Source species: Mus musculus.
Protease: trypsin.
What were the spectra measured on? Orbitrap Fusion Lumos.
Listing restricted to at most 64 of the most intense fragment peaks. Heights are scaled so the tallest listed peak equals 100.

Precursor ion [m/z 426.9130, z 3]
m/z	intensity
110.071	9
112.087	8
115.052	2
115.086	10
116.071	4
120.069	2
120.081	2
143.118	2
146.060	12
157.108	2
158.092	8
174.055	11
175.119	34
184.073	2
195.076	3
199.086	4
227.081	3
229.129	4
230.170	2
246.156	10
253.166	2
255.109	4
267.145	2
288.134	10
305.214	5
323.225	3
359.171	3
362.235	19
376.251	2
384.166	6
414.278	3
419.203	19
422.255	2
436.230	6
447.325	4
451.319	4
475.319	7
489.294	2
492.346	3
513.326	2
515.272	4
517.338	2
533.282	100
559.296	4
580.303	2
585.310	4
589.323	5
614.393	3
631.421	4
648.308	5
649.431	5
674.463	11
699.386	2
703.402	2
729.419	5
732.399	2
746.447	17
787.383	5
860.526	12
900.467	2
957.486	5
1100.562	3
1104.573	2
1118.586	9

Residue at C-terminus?
R, that is, arginine.

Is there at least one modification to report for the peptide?
Yes. Mods: a TMTpro tag on the N-terminus and oxidation to kynurenine on W6.

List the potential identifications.
1. [TMTpro]-GLRDPW[Trp->Kynurenin]AR | 0.90

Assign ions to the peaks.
[(175.12, "y1 +R"), (246.16, "y2 +A"), (436.23, "y3 +W[Trp->Kynurenin]"), (533.28, "y4 +P"), (267.15, "y4²⁺"), (648.31, "y5 +D"), (362.24, "b1 +[TMTpro]-G"), (475.32, "b2 +L"), (631.42, "b3 +R"), (746.45, "b4 +D"), (422.26, "b5²⁺ +P"), (157.11, "y1-H2O"), (158.09, "y1-NH3"), (229.13, "y2-NH3"), (419.20, "y3-NH3"), (515.27, "y4-H2O"), (787.38, "y6-NH3"), (900.47, "y7-NH3"), (614.39, "b3-NH3"), (729.42, "b4-NH3"), (447.33, "a2"), (288.13, "internal PW[Trp->Kynurenin]"), (359.17, "internal PW[Trp->Kynurenin]A"), (112.09, "imm(R-NH3)"), (305.21, "intact tag")]

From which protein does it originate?
NADH dehydrogenase [ubiquinone] 1 beta subcomplex subunit 3 (Ndufb3, Q9CQZ6), residues 46 to 53.

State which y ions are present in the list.
y1, y2, y3, y4 and y5.